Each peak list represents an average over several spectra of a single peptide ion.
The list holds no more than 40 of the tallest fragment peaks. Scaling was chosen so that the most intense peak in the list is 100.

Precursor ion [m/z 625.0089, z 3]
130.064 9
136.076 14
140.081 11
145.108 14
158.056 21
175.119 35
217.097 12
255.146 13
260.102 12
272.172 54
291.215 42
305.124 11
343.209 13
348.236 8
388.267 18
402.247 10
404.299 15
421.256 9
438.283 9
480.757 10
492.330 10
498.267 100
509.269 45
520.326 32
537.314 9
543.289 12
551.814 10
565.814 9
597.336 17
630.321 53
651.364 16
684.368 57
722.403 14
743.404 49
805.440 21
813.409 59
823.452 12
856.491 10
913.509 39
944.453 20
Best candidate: (+144.10)-IYVMATHGILSAEAPR
Confidence: near certain
Also possible: none
Chemical formula: C81[13C]3H137N22[15N]O23S
Explained intensity: 52%
Order taken from the database: I1-Y2, A12-E13
Identified fragments:
136.076 → immonium Y
145.108 → tag ion
175.119 → y1+
255.146 → y2-NH3+
272.172 → y2+
343.209 → y3+
421.256 → b2+
480.757 → b7++
492.330 → a3+
509.269 → b8++
520.326 → b3+
543.289 → y5+
565.814 → b9++
630.321 → y6+
651.364 → b4+
722.403 → b5+
743.404 → y7+
805.440 → b6-H2O+
823.452 → b6+
856.491 → y8+
913.509 → y9+

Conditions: The sample was taken from Plasmodium falciparum. The method of fragmentation was HCD.